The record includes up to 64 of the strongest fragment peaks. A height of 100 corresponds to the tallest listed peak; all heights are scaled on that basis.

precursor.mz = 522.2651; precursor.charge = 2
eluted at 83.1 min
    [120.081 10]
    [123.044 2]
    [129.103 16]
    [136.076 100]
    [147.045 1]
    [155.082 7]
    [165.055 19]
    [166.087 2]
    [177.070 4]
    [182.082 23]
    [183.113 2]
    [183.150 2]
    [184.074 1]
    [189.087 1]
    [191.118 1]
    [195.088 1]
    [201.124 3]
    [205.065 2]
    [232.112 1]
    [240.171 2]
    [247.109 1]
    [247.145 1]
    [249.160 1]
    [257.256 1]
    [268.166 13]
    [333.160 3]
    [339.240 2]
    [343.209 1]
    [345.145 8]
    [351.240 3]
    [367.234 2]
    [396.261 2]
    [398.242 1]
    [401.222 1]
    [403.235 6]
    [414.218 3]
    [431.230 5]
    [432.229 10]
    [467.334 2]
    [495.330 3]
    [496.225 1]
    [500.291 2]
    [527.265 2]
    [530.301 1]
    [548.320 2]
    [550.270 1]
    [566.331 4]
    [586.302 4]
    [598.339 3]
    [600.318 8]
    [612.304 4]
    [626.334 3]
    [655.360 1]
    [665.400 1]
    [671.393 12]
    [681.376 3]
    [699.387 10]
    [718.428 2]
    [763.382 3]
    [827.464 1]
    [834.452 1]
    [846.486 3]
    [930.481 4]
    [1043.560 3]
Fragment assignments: 136.08 -> Y immonium, 155.08 -> int. PG, 177.07 -> a2, 182.08 -> y1, 205.07 -> b2, 232.11 -> int. CK, 268.17 -> int. PGL, 333.16 -> b3, 345.15 -> y2, 367.23 -> int. VPGL, 414.22 -> b4-H2O, 431.23 -> int. PGLY, 432.23 -> b4, 586.30 -> b6, 612.30 -> y5, 671.39 -> a7, 681.38 -> b7-H2O, 699.39 -> b7
Rank 1: TCKVPGLYY - 0.99
PTMs: none | Elemental formula: C49H74N10O13S | Precursor mass error: -0.1 ppm | Share of listed intensity explained: 61% | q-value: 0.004

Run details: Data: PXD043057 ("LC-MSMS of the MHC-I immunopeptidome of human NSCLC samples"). organism=Homo sapiens. Experimental condition: material: lung tumor tissue; clinical group: non-small cell lung carcinoma; extract: MHC class I immunoprecipitation (W6/32), eluted peptides. Enzyme: none (no digestion step). Spectra were acquired on orbitrap.